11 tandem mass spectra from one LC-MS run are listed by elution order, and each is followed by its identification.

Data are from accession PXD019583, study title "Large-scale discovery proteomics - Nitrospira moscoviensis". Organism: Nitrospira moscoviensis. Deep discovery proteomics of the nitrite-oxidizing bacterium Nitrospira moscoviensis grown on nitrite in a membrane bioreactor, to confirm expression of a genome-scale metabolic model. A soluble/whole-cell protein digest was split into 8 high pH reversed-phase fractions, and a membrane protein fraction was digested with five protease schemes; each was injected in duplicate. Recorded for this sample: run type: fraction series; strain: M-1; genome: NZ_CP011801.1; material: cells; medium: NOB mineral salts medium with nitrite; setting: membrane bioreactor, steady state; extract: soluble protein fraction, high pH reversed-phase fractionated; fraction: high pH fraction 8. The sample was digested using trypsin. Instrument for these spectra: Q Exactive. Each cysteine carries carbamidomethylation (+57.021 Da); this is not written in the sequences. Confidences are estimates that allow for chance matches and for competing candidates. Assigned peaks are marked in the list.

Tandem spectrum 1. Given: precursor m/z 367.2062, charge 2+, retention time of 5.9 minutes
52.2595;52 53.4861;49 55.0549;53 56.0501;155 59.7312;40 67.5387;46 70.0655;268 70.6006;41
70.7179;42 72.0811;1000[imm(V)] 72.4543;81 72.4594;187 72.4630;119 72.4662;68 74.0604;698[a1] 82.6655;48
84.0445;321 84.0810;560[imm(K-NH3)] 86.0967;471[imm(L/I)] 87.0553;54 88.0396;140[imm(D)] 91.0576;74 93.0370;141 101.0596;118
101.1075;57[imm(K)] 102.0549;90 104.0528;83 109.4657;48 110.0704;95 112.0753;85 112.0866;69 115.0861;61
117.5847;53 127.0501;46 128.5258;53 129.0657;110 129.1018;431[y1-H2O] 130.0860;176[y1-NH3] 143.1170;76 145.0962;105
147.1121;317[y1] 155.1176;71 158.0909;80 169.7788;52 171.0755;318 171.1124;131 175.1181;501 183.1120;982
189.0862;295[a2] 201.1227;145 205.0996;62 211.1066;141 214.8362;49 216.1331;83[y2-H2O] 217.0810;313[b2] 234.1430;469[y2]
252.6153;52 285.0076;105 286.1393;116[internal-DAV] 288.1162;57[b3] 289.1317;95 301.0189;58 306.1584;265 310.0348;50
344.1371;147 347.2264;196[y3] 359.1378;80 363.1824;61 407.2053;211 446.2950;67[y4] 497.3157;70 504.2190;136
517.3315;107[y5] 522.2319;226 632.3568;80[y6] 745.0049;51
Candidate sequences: {"TDAVLSK": "99%"}
Mass error: -5.3 ppm
Bonds covered: 6 of 6
Source protein: Multidrug efflux system protein (NITMOv2_0025, A0A0K2G6J6)
Location: 585-591
Observed mass: 732.398 Da

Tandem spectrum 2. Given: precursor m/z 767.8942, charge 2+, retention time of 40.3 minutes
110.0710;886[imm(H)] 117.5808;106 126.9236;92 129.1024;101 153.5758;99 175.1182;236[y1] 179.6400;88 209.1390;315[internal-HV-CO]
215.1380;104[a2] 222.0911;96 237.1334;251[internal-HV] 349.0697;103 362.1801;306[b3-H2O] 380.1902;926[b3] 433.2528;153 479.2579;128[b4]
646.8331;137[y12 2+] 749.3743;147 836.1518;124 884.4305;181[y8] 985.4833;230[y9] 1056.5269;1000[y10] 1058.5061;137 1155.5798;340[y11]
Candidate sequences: {"EIHVATFTSSSTVR": "90%"}
Mass error: -3.2 ppm
Bonds covered: 6 of 13
Source protein: uroporphyrinogen-III C-methyltransferase (hemD, A0A0K2GBE6)
Location: 437-450
Observed mass: 1533.774 Da

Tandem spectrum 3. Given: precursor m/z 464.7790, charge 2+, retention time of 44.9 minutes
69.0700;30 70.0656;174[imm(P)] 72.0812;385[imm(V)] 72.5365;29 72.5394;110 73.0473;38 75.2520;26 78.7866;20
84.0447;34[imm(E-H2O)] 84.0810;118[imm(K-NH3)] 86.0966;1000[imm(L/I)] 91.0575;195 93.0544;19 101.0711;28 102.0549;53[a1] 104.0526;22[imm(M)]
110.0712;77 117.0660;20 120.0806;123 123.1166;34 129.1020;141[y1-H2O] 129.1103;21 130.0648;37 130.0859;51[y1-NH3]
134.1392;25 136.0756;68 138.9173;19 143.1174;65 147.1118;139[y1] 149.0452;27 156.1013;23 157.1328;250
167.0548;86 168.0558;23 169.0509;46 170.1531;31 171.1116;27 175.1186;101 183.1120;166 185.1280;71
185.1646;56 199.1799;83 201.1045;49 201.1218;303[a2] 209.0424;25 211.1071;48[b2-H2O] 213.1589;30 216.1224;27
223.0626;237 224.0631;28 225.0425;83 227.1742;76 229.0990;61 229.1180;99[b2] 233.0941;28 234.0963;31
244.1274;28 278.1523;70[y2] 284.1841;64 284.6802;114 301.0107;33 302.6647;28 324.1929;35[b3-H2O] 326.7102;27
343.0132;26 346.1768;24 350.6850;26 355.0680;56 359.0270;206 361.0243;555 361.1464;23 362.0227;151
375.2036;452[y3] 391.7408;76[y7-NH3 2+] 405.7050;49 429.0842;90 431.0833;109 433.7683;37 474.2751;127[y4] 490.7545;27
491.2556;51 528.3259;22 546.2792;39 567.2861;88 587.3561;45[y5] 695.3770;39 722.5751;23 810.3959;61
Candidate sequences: {"EVIIVPMK": "99%"}
Mass error: -3.1 ppm
Bonds covered: 6 of 7
Source protein: Uncharacterized protein (NITMOv2_3171, A0A0K2GF33)
Location: 39-46
Observed mass: 927.543 Da

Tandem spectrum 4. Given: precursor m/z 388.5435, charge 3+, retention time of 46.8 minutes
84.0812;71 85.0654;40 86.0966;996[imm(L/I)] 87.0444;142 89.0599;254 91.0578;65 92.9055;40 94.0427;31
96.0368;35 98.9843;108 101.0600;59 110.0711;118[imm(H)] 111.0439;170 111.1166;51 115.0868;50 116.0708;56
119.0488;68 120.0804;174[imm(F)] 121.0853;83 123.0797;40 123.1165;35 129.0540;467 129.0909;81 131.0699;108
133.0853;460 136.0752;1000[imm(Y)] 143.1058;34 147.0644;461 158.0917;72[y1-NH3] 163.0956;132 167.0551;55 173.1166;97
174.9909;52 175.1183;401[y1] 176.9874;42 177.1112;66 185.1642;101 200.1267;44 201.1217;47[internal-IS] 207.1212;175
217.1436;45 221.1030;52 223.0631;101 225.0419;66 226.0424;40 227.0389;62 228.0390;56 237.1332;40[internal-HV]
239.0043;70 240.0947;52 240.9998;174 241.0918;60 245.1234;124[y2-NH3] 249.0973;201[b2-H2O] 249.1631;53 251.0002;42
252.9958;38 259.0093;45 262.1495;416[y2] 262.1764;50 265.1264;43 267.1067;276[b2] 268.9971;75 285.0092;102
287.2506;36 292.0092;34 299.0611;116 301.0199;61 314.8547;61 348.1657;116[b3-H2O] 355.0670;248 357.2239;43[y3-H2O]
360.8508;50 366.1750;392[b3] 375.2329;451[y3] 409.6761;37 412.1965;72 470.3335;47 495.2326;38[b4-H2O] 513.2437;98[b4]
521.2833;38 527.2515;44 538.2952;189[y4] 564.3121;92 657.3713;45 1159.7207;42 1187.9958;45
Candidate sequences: {"EHVFLYISR": "99%"}
Mass error: -4.1 ppm
Bonds covered: 7 of 8
Source protein: Radical SAM core domain-containing protein (NITMOv2_1729, A0A0K2GBA0)
Location: 594-602
Observed mass: 1162.609 Da

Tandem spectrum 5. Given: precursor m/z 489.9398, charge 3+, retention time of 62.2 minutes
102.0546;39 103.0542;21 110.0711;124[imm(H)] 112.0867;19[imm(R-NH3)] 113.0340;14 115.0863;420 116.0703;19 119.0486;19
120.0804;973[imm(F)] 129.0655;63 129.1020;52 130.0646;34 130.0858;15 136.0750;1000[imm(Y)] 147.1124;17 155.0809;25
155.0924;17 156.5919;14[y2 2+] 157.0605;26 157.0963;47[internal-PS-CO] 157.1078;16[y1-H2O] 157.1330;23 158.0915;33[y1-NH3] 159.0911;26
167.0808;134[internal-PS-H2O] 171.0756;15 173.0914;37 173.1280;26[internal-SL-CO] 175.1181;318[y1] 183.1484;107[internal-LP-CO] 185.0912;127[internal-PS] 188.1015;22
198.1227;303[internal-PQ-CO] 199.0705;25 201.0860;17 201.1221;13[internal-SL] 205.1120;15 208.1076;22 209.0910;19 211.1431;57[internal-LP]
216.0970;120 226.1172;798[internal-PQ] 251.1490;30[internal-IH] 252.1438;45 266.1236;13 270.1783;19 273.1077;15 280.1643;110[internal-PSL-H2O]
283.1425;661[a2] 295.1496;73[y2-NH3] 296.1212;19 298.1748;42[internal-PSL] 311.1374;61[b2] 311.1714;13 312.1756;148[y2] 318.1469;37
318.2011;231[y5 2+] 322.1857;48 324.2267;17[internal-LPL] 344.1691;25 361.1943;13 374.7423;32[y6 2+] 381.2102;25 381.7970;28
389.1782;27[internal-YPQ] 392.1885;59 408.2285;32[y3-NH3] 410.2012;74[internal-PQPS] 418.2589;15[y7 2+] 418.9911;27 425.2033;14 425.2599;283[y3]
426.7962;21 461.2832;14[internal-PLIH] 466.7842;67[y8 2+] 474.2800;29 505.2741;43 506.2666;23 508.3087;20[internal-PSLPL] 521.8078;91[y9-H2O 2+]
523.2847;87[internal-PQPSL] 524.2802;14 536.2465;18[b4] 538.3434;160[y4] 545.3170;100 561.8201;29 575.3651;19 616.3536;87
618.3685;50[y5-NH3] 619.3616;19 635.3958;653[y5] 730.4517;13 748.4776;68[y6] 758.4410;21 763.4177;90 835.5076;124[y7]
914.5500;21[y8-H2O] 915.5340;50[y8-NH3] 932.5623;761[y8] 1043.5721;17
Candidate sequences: {"FYPQPSLPLIHR": "99%"}
Mass error: -4.0 ppm
Bonds covered: 9 of 11
Source protein: Uncharacterized protein (NITMOv2_0519, A0A0K2G7Q4)
Location: 403-414
Observed mass: 1466.798 Da

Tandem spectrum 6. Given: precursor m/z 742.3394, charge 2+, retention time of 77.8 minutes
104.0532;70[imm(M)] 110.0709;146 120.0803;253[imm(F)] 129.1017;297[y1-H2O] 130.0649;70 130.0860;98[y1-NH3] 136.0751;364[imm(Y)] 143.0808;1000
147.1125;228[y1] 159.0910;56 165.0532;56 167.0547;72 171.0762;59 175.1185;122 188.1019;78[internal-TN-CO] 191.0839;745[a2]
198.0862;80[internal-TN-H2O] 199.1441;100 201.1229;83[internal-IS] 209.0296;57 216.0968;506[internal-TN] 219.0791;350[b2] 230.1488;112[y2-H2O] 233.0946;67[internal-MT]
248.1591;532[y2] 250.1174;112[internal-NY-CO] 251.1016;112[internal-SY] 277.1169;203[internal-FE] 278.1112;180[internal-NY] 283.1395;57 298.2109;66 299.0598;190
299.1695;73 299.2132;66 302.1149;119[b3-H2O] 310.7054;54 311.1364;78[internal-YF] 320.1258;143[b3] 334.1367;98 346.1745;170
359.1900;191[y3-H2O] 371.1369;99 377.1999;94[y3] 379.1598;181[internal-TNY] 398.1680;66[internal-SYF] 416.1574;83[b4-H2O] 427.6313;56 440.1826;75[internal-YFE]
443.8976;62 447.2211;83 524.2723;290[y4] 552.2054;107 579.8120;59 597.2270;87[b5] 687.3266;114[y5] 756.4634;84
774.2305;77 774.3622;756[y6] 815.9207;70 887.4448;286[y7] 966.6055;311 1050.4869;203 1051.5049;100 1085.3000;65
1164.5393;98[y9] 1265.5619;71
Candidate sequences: {"SMTNYISYFETK": "99%"}
Mass error: -3.9 ppm
Bonds covered: 9 of 11
Source protein: Outer membrane protein assembly factor BamA (NITMOv2_3540, A0A0K2GH52)
Location: 519-530
Observed mass: 1482.664 Da

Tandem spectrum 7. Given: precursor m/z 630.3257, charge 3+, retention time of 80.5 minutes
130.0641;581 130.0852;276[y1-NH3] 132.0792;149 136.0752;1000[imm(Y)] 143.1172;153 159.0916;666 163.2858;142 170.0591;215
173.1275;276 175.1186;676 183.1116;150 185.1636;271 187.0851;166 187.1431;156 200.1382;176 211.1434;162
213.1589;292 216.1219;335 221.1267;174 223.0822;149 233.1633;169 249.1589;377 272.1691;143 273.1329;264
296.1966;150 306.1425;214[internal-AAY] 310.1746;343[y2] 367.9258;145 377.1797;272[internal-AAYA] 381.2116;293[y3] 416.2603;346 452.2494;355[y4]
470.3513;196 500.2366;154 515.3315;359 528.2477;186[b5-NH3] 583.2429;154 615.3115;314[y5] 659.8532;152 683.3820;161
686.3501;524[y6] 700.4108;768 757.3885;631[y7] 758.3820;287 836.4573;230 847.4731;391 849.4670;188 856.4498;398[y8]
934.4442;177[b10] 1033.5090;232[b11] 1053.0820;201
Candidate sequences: {"ILGNM[Oxidation]AFGGGVVAAYAAYK": "90%"}
Mass error: -0.0 ppm
Bonds covered: 8 of 18
Source protein: Cytochrome ubiquinol oxidase subunit I (NITMOv2_3643, A0A0K2GGF2)
Location: 267-285
Observed mass: 1887.955 Da

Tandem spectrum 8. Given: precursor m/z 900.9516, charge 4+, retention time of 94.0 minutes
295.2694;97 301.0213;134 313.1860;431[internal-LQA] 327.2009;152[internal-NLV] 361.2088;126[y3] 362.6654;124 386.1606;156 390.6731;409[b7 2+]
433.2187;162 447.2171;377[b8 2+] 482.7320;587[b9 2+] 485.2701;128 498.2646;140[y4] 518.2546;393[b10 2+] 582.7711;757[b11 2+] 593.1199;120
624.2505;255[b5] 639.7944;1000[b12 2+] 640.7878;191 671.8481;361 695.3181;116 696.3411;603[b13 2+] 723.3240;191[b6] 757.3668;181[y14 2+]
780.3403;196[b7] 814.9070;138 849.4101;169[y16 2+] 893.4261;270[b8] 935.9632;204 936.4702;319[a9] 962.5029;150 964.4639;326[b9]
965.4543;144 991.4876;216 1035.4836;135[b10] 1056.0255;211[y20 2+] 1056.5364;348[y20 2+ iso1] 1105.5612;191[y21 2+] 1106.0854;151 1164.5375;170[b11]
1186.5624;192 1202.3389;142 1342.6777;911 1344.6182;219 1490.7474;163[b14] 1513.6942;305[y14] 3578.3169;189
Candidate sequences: {"HAYHDVGLAAENLVLQATALGLASHQMAGYHVDK": "90%"}
Mass error: -4.7 ppm
Bonds covered: 14 of 33
Source protein: Nitroreductase (NITMOv2_0027, A0A0K2G684)
Location: 104-137
Observed mass: 3599.777 Da

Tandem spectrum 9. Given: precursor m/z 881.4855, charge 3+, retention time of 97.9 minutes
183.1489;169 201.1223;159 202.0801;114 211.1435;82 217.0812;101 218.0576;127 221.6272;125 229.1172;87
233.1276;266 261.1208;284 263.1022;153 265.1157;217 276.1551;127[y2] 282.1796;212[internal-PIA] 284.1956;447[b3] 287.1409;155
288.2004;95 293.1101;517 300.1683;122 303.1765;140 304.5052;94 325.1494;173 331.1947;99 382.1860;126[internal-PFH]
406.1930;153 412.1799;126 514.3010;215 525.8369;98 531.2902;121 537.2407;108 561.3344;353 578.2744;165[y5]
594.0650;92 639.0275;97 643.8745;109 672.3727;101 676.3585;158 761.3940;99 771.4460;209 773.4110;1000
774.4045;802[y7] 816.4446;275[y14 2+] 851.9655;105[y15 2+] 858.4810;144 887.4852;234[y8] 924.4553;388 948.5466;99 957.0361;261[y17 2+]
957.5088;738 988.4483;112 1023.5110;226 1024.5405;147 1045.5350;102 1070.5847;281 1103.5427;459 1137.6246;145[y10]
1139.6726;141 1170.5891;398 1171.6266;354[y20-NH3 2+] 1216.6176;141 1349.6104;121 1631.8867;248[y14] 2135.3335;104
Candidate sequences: {"GIIWPYPIAPFHLHLLPVSQSEK": "90%"}
Mass error: -2.8 ppm
Bonds covered: 9 of 22
Source protein: Proline--tRNA ligase (proS, A0A0K2GAC6)
Location: 459-481
Observed mass: 2641.435 Da

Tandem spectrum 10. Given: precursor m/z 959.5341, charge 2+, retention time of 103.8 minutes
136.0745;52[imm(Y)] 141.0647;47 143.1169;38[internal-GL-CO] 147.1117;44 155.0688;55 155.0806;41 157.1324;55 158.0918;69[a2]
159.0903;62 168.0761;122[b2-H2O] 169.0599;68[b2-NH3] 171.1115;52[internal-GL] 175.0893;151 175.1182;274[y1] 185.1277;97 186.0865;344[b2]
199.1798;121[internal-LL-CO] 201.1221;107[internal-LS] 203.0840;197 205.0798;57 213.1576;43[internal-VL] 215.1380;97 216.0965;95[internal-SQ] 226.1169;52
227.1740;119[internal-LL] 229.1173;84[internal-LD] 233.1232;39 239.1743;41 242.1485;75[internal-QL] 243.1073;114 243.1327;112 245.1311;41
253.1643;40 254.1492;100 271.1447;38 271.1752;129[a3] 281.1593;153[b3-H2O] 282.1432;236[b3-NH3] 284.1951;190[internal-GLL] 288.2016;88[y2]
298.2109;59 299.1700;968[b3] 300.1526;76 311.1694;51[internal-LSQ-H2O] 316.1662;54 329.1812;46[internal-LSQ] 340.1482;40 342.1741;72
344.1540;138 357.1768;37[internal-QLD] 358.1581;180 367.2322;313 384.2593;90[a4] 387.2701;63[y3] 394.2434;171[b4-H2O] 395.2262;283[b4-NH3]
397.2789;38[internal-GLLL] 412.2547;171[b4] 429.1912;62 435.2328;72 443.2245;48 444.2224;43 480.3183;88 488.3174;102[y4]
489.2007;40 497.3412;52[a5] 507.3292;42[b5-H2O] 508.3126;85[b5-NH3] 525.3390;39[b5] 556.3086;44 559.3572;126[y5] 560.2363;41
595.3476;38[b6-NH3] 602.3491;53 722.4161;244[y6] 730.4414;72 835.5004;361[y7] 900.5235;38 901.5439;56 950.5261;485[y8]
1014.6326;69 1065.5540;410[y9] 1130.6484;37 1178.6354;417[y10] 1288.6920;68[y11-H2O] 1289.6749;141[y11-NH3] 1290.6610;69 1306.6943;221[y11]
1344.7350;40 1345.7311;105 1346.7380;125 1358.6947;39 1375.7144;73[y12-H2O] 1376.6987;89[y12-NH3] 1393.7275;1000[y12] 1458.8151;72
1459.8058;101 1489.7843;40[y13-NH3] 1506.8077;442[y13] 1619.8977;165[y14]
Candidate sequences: {"QGLLLSQLDDIYATVLR": "99%"}
Mass error: -1.8 ppm
Bonds covered: 15 of 16
Source protein: Putative Oligoendopeptidase F (NITMOv2_3603, A0A0K2GGB6)
Location: 448-464
Observed mass: 1917.054 Da

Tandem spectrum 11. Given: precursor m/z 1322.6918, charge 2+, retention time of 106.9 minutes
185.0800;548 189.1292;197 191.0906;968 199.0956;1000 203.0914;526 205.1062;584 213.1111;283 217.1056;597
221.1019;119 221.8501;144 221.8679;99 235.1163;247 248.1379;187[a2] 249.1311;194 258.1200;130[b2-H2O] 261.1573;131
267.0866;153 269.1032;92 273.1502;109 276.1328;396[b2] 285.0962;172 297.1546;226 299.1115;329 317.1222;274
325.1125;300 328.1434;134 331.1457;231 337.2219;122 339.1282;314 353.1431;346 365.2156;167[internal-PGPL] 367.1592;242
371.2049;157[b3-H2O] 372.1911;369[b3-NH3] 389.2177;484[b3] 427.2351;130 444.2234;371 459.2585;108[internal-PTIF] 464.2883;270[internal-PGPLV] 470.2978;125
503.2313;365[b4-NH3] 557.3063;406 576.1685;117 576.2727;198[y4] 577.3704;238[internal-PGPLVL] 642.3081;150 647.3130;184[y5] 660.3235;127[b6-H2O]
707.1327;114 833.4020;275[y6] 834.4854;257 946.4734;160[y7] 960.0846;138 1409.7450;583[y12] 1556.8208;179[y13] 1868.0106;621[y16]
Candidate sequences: {"QFLMASVPTIFPGPLVLWAWNEK": "90%"}
Mass error: -8.8 ppm
Bonds covered: 9 of 22
Source protein: Pyruvate:ferredoxin oxidoreductase delta subunit (PorD) (porD, A0A0K2G8I3)
Location: 50-72
Observed mass: 2643.369 Da